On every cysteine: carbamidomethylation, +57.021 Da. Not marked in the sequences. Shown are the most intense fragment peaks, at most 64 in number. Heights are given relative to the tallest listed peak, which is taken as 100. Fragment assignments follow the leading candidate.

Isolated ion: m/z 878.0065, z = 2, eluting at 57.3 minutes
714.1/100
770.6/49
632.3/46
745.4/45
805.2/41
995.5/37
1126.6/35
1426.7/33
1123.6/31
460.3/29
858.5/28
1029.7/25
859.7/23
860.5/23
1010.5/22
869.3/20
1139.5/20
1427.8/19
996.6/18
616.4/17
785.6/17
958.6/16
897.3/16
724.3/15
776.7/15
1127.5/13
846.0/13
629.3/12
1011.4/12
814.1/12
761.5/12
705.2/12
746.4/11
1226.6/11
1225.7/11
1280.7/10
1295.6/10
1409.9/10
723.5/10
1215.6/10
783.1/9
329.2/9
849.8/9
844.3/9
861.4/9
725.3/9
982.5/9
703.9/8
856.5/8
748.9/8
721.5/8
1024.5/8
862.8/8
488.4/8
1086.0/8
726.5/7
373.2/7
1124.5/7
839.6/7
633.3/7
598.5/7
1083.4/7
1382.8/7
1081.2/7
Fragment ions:
373.2	y3 +LLK
488.4	y4 +D
616.4	y5 +K
844.3	y7 +LD
958.6	y8 +N
1029.7	y9 +A
1215.6	y10 +W
1426.7	y12 +PN
714.1	y12++
770.6	y13++ +L
329.2	b3 +SKL
1024.5	b9
1139.5	b10 +D
1382.8	b12 +KD
805.2	b14++ +LL
598.5	y5-H2O
869.3	p-H2O++
1427.8	y12 isotope
Putative peptide: SKLPNWANLDKDLLK - very high, 99%
Mods: none
Formula: C80H131N21O23
Mass error: +14.7 ppm
Bonds covered: 11 of 14
Precursor neutral mass: 1753.998 Da
Residues the ladder does not order: S1-K2, P4-N5

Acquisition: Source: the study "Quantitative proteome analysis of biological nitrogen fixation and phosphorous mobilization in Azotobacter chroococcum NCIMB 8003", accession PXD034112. Sample conditions: organism: Azotobacter chroococcum; strain: NCIMB 8003; material: cells. Cleaved with trypsin. Spectra were recorded on Orbitrap Fusion using CID fragmentation. Low-resolution MS/MS; allow 0.5 m/z on fragment masses.